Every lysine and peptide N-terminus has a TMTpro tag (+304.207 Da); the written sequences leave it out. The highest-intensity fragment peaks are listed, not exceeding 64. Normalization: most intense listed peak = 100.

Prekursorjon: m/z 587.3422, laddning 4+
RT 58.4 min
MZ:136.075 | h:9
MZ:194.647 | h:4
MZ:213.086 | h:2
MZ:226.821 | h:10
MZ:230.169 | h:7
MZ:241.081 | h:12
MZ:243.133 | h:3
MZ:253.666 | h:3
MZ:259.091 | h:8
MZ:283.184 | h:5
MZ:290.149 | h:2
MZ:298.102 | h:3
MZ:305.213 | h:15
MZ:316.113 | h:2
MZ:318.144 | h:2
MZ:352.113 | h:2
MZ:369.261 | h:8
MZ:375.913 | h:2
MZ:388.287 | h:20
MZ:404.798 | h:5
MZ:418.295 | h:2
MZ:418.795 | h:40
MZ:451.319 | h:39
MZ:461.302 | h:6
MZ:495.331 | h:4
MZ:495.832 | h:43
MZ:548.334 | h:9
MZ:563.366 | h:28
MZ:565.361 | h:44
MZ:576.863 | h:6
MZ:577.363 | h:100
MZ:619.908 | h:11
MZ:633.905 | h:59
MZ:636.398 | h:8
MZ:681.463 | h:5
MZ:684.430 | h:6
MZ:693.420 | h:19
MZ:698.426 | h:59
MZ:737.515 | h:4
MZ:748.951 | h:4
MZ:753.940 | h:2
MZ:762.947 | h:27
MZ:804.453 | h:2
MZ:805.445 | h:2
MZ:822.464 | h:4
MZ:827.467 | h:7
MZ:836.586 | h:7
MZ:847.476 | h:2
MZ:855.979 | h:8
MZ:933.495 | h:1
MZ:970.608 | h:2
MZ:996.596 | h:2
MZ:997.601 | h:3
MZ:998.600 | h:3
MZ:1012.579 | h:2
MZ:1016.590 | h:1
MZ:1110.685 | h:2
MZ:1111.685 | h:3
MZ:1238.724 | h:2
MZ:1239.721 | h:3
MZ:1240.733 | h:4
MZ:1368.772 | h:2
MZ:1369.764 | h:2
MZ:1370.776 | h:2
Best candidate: KVPGYLEEEGANK (confidence 0.99)
Formula: C87[13C]21H175N19[15N]6O31
Calculated mass: 2345.3412 Da
Explained intensity: 77%
Bonds covered: 11 of 12
Neutral mass: 2345.340 Da
Ion assignments:
* 451.32 = y_1 +K
* 565.36 = y_2 +N
* 283.18 = y_2(2+)
* 636.40 = y_3 +A
* 693.42 = y_4 +G
* 822.46 = y_5 +E
* 737.52 = b_1 +K
* 369.26 = b_1(2+)
* 836.59 = b_2 +V
* 418.80 = b_2(2+)
* 495.83 = b_4(2+) +PG
* 577.36 = b_5(2+) +Y
* 633.91 = b_6(2+) +L
* 698.43 = b_7(2+) +E
* 762.95 = b_8(2+) +E
* 827.47 = b_9(2+) +E
* 855.98 = b_10(2+) +G
* 548.33 = y_2-NH3
* 804.45 = y_5-H2O
* 933.50 = y_6-H2O
* 753.94 = b_8-H2O(2+)
* 241.08 = int EE-H2O
* 243.13 = int LE
* 259.09 = int EE
* 298.10 = int EEG-H2O
* 316.11 = int EEG
* 318.14 = int PGY
* 136.08 = imm Y
* 305.21 = whole tag

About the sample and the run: Peptides were produced with trypsin as the protease. Recorded on Orbitrap Fusion Lumos.